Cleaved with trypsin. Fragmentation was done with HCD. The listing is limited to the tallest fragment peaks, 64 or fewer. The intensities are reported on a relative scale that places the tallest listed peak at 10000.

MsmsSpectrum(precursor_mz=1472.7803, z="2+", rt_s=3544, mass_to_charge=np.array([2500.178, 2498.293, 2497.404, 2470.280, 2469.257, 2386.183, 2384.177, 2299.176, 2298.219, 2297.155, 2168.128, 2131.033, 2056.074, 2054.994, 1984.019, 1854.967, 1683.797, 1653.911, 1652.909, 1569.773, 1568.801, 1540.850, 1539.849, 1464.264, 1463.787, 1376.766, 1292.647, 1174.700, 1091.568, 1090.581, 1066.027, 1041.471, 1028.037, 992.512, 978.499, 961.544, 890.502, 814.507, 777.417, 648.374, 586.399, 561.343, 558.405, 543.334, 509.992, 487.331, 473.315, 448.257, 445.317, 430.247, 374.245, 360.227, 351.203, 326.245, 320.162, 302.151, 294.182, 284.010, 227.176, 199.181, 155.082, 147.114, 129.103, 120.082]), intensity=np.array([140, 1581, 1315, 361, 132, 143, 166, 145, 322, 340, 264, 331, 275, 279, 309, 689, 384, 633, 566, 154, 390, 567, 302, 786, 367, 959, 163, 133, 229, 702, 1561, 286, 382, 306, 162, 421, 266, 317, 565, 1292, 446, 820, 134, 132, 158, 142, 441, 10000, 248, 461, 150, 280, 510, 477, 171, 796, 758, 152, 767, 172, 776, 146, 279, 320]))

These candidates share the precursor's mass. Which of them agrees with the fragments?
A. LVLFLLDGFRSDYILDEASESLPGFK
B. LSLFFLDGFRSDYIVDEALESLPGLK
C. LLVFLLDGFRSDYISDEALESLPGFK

Option C. Tally of matched b and y ions: 23 for A, 1 for B and 29 for C.

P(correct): 99%
Peak annotations: 120.082 (F immonium) | 129.103 (y1-H2O) | 147.114 (y1) | 155.082 (internal PG) | 199.181 (a2) | 227.176 (b2) | 294.182 (y2) | 302.151 (internal PGF) | 326.245 (b3) | 351.203 (y3) | 360.227 (internal LVF) | 374.245 (internal FLL) | 430.247 (y4-H2O) | 445.317 (a4) | 448.257 (y4) | 473.315 (b4) | 558.405 (a5) | 561.343 (y5) | 586.399 (b5) | 648.374 (y6) | 777.417 (y7) | 814.507 (b7) | 890.502 (y8) | 961.544 (y9) | 992.512 (b17^2+) | 1028.037 (b18^2+) | 1066.027 (y19^2+) | 1090.581 (y10) | 1174.700 (b10) | 1292.647 (y12) | 1376.766 (b12) | 1463.787 (parent-H2O^2+) | 1464.264 (parent-NH3^2+) | 1568.801 (y14) | 1652.909 (b14) | 1653.911 (b14 isotope) | 1683.797 (y15) | 1854.967 (b16) | 1984.019 (b17) | 2131.033 (y19) | 2168.128 (b19) | 2297.155 (b20)